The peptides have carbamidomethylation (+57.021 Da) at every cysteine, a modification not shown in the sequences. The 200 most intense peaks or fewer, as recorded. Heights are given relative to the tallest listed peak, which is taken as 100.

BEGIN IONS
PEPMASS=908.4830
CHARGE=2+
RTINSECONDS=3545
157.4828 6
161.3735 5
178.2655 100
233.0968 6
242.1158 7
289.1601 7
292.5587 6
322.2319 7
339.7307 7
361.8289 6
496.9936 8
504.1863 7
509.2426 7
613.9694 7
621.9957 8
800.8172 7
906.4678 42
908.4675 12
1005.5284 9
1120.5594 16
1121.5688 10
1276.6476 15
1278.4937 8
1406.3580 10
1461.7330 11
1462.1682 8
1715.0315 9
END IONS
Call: IIQGQGVDVPLSETGFR (0.90)
Modified residues: none; Elemental formula: C80H130N22O26; Calculated mass: 1814.9527 Da; Mass error: -0.7 ppm; Explained intensity: 29%; Cleavages seen: 5 of 16; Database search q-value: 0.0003; Source protein: Fructose-2,6-bisphosphatase TIGAR (TIGAR, A0A096NR19)
Ions assigned: 906.4678 [y8], 1005.5284 [y9], 1120.5594 [y10], 1121.5688 [y10 isotope], 1276.6476 [y12], 1461.7330 [y14]

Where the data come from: Recorded for this sample: organism: Papio (baboon). Protein digestion was performed with trypsin. Spectra were recorded on Orbitrap Fusion Lumos using HCD fragmentation.